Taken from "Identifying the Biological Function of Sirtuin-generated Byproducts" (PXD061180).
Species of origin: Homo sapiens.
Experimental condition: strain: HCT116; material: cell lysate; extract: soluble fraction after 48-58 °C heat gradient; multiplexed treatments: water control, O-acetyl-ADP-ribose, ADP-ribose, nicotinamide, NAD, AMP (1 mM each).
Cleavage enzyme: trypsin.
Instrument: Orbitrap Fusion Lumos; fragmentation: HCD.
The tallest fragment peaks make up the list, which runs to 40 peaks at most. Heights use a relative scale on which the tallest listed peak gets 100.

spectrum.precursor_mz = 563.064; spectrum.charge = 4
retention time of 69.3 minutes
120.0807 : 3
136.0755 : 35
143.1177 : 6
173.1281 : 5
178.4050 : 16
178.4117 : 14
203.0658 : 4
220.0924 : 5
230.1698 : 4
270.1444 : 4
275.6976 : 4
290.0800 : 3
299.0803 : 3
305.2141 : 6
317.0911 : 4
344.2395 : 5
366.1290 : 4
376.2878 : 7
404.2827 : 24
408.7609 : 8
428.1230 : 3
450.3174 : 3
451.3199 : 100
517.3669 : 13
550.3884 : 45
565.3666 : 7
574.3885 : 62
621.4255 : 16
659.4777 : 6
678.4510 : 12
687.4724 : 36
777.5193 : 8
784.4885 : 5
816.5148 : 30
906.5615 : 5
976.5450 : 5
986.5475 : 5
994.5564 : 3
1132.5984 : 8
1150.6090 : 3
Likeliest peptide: (+304.21)-VIGIEC(+57.02)SSISDYAVK(+304.21), firm
PTMs: a TMTpro tag on the N-terminus, carbamidomethylation on C6 and a TMTpro tag on K15
Molecular formula: C87[13C]14H167N19[15N]4O31S
Bond coverage: 12 of 14
Source protein: Protein arginine N-methyltransferase 1 (PRMT1, Q99873)
Interpreted peaks: 136.0755 Imm-Y; 203.0658 internal-SD; 275.6976 y2++; 290.0800 internal-EC(+57.02); 305.2141 tag ion; 366.1290 internal-SDY; 376.2878 a1; 404.2827 b1; 451.3199 y1; 517.3669 b2; 550.3884 y2; 574.3885 b3; 621.4255 y3; 659.4777 a4; 687.4724 b4; 784.4885 y4; 816.5148 b5; 976.5450 b6; 986.5475 y6; 1132.5984 b8-H2O; 1150.6090 b8